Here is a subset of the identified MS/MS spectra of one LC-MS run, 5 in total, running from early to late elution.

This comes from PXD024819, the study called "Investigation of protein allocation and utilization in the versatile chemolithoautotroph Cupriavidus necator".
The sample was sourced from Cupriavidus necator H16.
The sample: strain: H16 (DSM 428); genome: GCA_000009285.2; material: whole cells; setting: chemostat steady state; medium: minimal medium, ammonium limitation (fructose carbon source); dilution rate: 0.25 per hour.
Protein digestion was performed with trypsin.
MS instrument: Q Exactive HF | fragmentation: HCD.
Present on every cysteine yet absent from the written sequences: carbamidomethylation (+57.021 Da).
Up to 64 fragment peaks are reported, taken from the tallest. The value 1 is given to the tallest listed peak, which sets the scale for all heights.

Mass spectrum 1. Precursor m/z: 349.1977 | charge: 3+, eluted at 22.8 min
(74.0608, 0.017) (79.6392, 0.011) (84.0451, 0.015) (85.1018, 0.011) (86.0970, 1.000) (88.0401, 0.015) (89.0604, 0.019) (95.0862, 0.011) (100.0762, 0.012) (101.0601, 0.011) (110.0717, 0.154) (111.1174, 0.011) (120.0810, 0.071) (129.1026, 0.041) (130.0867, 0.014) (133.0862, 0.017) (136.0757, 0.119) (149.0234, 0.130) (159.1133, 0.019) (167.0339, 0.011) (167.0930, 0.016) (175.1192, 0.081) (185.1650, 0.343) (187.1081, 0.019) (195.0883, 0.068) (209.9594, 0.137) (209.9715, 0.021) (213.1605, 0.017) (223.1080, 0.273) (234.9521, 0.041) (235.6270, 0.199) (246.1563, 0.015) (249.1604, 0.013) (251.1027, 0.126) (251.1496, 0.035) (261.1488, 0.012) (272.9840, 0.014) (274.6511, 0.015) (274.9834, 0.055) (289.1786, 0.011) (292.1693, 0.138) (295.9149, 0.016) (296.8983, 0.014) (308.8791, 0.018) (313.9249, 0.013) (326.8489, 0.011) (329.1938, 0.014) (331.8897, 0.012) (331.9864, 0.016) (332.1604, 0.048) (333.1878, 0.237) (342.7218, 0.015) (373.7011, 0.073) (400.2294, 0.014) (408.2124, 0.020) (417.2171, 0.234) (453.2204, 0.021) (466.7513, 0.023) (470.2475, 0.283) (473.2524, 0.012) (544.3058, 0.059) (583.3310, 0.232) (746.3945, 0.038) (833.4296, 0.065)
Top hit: LVSYLHGTR (99%)
Explained peaks: 74.0608 immonium T | 86.0970 immonium L/I | 110.0717 immonium H | 136.0757 immonium Y | 159.1133 int. VS-CO | 167.0930 int. HG-CO | 175.1192 y1 | 185.1650 a2 | 187.1081 int. VS | 195.0883 int. HG | 213.1605 b2 | 223.1080 int. SY-CO | 235.6270 y4(2+) | 251.1027 int. SY | 251.1496 int. LH | 292.1693 y5(2+) | 333.1878 y3 | 373.7011 y6(2+) | 408.2124 y7-H2O(2+) | 417.2171 y7(2+) | 453.2204 y4-NH3 | 466.7513 y8(2+) | 470.2475 y4 | 583.3310 y5 | 746.3945 y6 | 833.4296 y7

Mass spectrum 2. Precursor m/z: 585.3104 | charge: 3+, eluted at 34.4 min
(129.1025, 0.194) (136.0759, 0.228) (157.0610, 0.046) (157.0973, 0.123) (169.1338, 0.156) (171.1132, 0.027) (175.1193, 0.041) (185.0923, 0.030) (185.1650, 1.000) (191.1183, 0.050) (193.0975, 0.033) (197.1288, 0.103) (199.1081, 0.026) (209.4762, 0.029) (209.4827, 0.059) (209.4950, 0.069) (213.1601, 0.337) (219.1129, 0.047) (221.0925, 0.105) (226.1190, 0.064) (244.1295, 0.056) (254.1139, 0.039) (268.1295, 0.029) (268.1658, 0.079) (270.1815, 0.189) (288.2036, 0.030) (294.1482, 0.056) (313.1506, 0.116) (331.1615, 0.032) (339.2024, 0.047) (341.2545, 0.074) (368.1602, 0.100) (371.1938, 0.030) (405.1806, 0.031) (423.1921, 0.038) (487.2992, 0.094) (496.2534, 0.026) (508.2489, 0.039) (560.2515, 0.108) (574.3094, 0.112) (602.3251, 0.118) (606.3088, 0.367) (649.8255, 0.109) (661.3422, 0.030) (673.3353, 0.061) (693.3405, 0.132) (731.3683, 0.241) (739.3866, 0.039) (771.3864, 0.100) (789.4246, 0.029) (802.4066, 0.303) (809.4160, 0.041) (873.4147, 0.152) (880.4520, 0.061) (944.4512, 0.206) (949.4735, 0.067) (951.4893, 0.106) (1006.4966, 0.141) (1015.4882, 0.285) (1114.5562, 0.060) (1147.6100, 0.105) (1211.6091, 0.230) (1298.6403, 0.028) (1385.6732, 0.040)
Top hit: LVGVSSPVAAAELHEM[+15.9949]K (99%)
Explained peaks: 129.1025 y1-H2O | 157.0973 int. VG | 169.1338 int. PV-CO | 171.1132 int. VA | 185.0923 int. SP | 185.1650 a2 | 197.1288 int. PV | 213.1601 b2 | 226.1190 int. GVS-H2O | 244.1295 int. GVS | 268.1658 int. PVA | 270.1815 b3 | 294.1482 y2 | 331.1615 int. GVSS | 339.2024 int. PVAA | 371.1938 int. VSSP | 405.1806 y3-H2O | 423.1921 y3 | 496.2534 y4-CH4SO | 508.2489 y9(2+) | 560.2515 y4 | 574.3094 y11-CH4SO(2+) | 606.3088 y11(2+) | 649.8255 y12(2+) | 661.3422 y13-CH4SO(2+) | 673.3353 y5 | 693.3405 y13(2+) | 739.3866 y15-CH4SO(2+) | 771.3864 y15(2+) | 809.4160 y7-CH4SO | 873.4147 y7 | 880.4520 y8-CH4SO | 944.4512 y8 | 951.4893 y9-CH4SO | 1015.4882 y9 | 1114.5562 y10 | 1147.6100 y11-CH4SO | 1211.6091 y11 | 1298.6403 y12 | 1385.6732 y13
Likely co-fragmented peptide: YGFAEDAQIR, 2+, precursor 585.28. Ions: 175.1193 y1 | 221.0925 b2 | 288.2036 y2 | 368.1602 b3 | 487.2992 y4 | 602.3251 y5 | 731.3683 y6 | 802.4066 y7 | 949.4735 y8 | 1006.4966 y9

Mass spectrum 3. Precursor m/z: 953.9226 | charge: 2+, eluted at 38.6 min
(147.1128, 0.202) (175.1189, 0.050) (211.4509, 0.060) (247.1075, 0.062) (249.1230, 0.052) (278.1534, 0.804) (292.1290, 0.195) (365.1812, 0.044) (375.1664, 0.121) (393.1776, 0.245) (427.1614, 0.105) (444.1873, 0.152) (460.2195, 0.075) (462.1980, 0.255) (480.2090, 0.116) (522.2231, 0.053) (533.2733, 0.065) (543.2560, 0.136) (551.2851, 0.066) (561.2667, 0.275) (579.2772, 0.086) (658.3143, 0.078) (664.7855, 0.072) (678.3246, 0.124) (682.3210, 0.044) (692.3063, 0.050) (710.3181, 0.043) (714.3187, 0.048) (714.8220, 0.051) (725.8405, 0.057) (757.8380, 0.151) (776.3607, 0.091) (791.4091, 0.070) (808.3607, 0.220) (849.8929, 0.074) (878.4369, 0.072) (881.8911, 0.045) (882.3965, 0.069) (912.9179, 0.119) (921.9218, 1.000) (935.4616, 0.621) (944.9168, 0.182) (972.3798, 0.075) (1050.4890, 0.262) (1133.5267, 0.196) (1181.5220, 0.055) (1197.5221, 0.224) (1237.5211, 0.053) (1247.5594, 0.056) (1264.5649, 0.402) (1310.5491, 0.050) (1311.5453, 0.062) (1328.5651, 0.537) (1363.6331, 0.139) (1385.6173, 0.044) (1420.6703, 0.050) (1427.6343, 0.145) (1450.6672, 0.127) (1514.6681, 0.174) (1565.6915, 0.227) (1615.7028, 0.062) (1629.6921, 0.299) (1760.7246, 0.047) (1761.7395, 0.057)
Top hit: SGFTSVMM[+15.9949]DGSLREDMK (99%)
Explained peaks: 147.1128 y1 | 249.1230 int. FT | 278.1534 y2 | 292.1290 b3 | 365.1812 a4 | 375.1664 b4-H2O | 393.1776 b4 | 462.1980 b5-H2O | 480.2090 b5 | 522.2231 y4 | 551.2851 a6 | 561.2667 b6-H2O | 579.2772 b6 | 664.7855 y11(2+) | 678.3246 y5 | 682.3210 a7 | 692.3063 b7-H2O | 710.3181 b7 | 714.3187 y12(2+) | 714.8220 y12(2+) M+1 | 757.8380 b14(2+) | 776.3607 y14-CH4SO(2+) | 791.4091 y6 | 808.3607 y14(2+) | 849.8929 y15-CH4SO(2+) | 878.4369 y7 | 881.8911 y15(2+) | 882.3965 y15(2+) M+1 | 921.9218 p-CH4SO(2+) | 935.4616 y8 | 944.9168 p-H2O(2+) | 972.3798 b9 | 1050.4890 y9 | 1133.5267 y10-CH4SO | 1197.5221 y10 | 1264.5649 y11-CH4SO | 1310.5491 y11-H2O | 1311.5453 y11-NH3 | 1328.5651 y11 | 1363.6331 y12-CH4SO | 1385.6173 b13 | 1427.6343 y12 | 1450.6672 y13-CH4SO | 1514.6681 b14 | 1565.6915 b15-CH4SO | 1615.7028 y14 | 1629.6921 b15 | 1760.7246 b16 | 1761.7395 b16 M+1

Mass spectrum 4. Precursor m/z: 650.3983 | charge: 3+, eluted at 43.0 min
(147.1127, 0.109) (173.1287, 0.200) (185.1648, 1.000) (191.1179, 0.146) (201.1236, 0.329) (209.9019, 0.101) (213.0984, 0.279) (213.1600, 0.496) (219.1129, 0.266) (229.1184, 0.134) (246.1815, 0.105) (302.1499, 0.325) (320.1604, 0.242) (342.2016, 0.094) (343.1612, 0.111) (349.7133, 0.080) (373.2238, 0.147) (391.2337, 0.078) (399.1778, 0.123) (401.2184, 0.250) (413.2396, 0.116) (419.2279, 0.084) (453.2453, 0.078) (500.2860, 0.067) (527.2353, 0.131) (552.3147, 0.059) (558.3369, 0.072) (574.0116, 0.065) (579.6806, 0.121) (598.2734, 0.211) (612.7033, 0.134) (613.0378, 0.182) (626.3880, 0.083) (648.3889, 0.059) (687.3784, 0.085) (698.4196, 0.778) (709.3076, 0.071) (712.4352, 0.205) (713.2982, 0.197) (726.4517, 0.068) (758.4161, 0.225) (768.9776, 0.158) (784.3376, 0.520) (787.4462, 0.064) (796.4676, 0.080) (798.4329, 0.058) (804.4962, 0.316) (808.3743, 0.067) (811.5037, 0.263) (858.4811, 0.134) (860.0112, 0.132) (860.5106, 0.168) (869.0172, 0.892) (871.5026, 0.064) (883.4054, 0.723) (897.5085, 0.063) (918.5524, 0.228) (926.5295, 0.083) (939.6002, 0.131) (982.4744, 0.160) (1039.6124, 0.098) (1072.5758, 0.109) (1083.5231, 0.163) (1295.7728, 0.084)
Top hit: IVEAIKDQLKLPNLQVK (99%)
Explained peaks: 147.1127 y1 | 185.1648 a2 | 201.1236 int. VE-CO | 213.1600 b2 | 229.1184 int. VE | 246.1815 y2 | 342.2016 b3 | 349.7133 y6(2+) | 413.2396 b4 | 453.2453 int. PNLQ | 552.3147 int. PNLQV | 579.6806 y15(3+) | 612.7033 y16(3+) | 613.0378 y16(3+) M+1 | 626.3880 b11(2+) | 648.3889 y11(2+) | 698.4196 y6 | 712.4352 y12(2+) | 768.9776 y13(2+) | 804.4962 y14(2+) | 811.5037 y7 | 860.0112 y15-H2O(2+) | 860.5106 y15-NH3(2+) | 869.0172 y15(2+) | 897.5085 b8 | 918.5524 y16(2+) | 939.6002 y8 | 1295.7728 y11
Likely co-fragmented peptide: FATVVADAGAWHG, 2+, precursor 651.32. Ions: 213.0984 y2 | 219.1129 b2 | 320.1604 b3 | 399.1778 y3 | 419.2279 b4 | 527.2353 y5 | 598.2734 y6 | 713.2982 y7 | 784.3376 y8 | 883.4054 y9 | 982.4744 y10 | 1083.5231 y11

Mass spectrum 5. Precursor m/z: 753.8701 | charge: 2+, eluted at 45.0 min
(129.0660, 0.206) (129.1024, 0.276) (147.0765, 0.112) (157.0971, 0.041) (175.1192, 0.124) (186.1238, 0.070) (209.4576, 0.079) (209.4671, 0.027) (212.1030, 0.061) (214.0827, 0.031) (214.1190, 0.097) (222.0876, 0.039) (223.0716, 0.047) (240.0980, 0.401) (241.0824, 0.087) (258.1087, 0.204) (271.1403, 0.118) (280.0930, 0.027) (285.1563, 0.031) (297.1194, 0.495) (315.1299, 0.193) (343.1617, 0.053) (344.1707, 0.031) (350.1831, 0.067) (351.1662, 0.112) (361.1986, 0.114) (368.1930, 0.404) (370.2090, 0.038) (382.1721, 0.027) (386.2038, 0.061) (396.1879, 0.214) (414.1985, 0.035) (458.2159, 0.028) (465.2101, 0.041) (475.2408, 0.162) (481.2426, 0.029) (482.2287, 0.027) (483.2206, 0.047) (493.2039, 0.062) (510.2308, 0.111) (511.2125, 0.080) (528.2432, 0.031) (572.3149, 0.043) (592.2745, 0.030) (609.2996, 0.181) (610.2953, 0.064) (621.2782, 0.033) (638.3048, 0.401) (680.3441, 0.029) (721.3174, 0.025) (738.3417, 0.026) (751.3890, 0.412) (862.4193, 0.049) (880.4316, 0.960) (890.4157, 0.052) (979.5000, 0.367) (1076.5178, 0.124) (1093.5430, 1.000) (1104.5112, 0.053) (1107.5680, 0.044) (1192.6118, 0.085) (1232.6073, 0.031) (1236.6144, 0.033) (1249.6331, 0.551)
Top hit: EQGVNVEIYNWR (99%)
Explained peaks: 129.1024 int. GV-CO | 157.0971 int. GV | 175.1192 y1 | 186.1238 int. VN-CO | 214.1190 int. VN | 240.0980 b2-H2O | 241.0824 b2-NH3 | 258.1087 b2 | 271.1403 int. GVN | 285.1563 int. QGV | 297.1194 b3-H2O | 315.1299 b3 | 343.1617 int. NVE | 344.1707 y2-NH3 | 361.1986 y2 | 370.2090 int. GVNV | 386.2038 a4 | 396.1879 b4-H2O | 414.1985 b4 | 458.2159 y3-NH3 | 475.2408 y3 | 510.2308 b5-H2O | 511.2125 b5-NH3 | 528.2432 b5 | 609.2996 b6-H2O | 621.2782 y4-NH3 | 638.3048 y4 | 680.3441 y11-H2O(2+) | 738.3417 b7-H2O | 751.3890 y5 | 862.4193 y6-H2O | 880.4316 y6 | 979.5000 y7 | 1076.5178 y8-NH3 | 1093.5430 y8 | 1192.6118 y9 | 1232.6073 y10-NH3 | 1249.6331 y10